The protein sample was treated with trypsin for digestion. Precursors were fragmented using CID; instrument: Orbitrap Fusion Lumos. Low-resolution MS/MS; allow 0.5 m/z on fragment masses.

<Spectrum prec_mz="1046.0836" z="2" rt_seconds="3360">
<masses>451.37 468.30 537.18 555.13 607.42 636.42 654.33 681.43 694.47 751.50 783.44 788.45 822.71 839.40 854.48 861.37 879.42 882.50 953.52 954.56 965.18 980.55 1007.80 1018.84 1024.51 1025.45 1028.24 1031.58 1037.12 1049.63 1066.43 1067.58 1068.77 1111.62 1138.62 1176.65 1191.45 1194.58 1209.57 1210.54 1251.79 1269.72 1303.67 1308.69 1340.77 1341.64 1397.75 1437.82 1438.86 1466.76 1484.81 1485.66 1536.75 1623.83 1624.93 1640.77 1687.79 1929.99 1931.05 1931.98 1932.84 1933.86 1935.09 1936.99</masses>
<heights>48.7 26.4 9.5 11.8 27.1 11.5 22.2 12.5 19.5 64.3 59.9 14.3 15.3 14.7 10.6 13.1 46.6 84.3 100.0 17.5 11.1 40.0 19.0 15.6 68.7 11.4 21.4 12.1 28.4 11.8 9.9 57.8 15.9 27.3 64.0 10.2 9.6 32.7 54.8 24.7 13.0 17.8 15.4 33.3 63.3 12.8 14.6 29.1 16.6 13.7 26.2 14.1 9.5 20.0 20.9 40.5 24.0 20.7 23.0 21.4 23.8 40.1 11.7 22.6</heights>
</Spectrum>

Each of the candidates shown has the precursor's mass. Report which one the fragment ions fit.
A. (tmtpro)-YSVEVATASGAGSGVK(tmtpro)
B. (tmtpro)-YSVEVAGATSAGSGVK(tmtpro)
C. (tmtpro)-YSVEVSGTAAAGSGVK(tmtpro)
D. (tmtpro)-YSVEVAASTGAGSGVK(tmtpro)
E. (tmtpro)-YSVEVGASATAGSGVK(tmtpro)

(D)

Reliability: secure, 99%
Matched peaks: [(451.37, "y1+"), (468.30, "b1+"), (607.42, "y3+"), (636.42, "b3-H2O+"), (654.33, "b3+"), (694.47, "y4+"), (751.50, "y5+"), (783.44, "b4+"), (854.48, "a5+"), (879.42, "y7+"), (882.50, "b5+"), (953.52, "b6+"), (954.56, "b6+ isotope"), (980.55, "y8+"), (1024.51, "b7+"), (1025.45, "b7+ isotope"), (1037.12, "precursor-H2O++"), (1049.63, "y9-H2O+"), (1067.58, "y9+"), (1068.77, "y9+ isotope"), (1111.62, "b8+"), (1138.62, "y10+"), (1194.58, "b9-H2O+"), (1209.57, "y11+"), (1210.54, "y11+ isotope"), (1269.72, "b10+"), (1308.69, "y12+"), (1340.77, "b11+"), (1341.64, "b11+ isotope"), (1397.75, "b12+"), (1437.82, "y13+"), (1438.86, "y13+ isotope"), (1466.76, "b13-H2O+"), (1484.81, "b13+"), (1485.66, "b13+ isotope"), (1536.75, "y14+"), (1623.83, "y15+"), (1624.93, "y15+ isotope"), (1640.77, "b15+")]